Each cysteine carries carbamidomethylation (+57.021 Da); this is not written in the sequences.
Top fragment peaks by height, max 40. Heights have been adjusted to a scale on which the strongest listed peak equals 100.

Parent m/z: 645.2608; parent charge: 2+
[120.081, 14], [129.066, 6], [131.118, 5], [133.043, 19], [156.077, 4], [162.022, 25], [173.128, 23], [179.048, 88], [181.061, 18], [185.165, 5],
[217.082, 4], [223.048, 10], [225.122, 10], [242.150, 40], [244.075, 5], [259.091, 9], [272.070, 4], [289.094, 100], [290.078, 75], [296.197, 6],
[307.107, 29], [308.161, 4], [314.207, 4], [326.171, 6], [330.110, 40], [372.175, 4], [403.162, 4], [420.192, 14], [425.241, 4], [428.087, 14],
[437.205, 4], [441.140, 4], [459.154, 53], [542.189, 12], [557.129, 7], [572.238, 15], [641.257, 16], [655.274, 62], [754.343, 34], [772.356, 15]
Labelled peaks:
- 289.094: y2-H2O
- 179.048: y1
- 290.078: y2-NH3
- 459.154: b4-H3PO4
- 242.150: internal IQ
- 330.110: b3-H3PO4
- 307.107: y2
- 133.043: C(cam) immonium
- 572.238: b5-H3PO4
- 772.356: b7-H3PO4
- 428.087: b3
- 420.192: y3
- 259.091: internal EE
- 557.129: b4
- 296.197: internal LTV-H2O
- 314.207: internal LTV
- 403.162: y3-NH3
- 372.175: internal EEL
Proposed peptide: S(+79.97)MEELTVIQC (very high)
Theoretical neutral mass: 1288.5080 Da; Error: -0.8 ppm; Cleavages seen: 5 of 9; Protein match: Uncharacterized protein FLJ45252 (Q6ZSR9); Protein's organism: Homo sapiens; Neutral mass: 1288.507 Da; Termini: one end was not made by the enzyme; Stretches of unproven order: S1-E3, L5-V7

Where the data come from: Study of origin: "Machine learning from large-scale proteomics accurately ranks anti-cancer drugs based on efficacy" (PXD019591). Taxon: Homo sapiens. Experimental condition: material: cancer cell line. Enzyme: trypsin. The instrument in this experiment was Q Exactive Plus.